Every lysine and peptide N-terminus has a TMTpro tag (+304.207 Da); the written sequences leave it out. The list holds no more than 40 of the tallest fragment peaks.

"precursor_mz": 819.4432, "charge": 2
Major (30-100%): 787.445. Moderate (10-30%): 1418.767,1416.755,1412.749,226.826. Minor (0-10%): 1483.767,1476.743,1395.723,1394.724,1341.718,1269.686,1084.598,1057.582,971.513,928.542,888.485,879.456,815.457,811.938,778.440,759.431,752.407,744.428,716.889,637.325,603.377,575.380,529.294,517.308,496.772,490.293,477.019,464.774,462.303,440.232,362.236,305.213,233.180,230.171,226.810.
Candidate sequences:
1) GQLM[+15.9949]EIESALAR	probable
Modified residues: oxidation on M4; Intensity explained: 57%; Backbone bonds with an ion: 6 of 11; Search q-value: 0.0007; Measured neutral mass: 1636.872 Da; Residues whose order the peaks leave open: I6-E7, S8-R12
Annotated peaks: 305.21 whole tag | 362.24 b1 | 462.30 a2 | 490.29 b2 | 517.31 y5 | 575.38 a3 | 603.38 b3 | 759.43 y7 | 787.45 parent-CH4SO 2+ | 815.46 b5-CH4SO | 879.46 b5 | 888.49 y8 | 928.54 b6-CH4SO | 971.51 y9-CH4SO | 1057.58 b7-CH4SO | 1084.60 y10-CH4SO

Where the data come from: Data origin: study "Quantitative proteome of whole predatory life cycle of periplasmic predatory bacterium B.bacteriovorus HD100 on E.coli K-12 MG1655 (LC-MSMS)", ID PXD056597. Taxonomy: Bdellovibrio bacteriovorus HD100. Conditions of this sample: strain: HD100 and K-12 MG1655; material: cell pellet; genotype: wild type; medium: Ca/HEPES buffer. Proteins were subjected to digestion with trypsin. The experiment used Orbitrap Fusion Lumos as its mass spectrometer.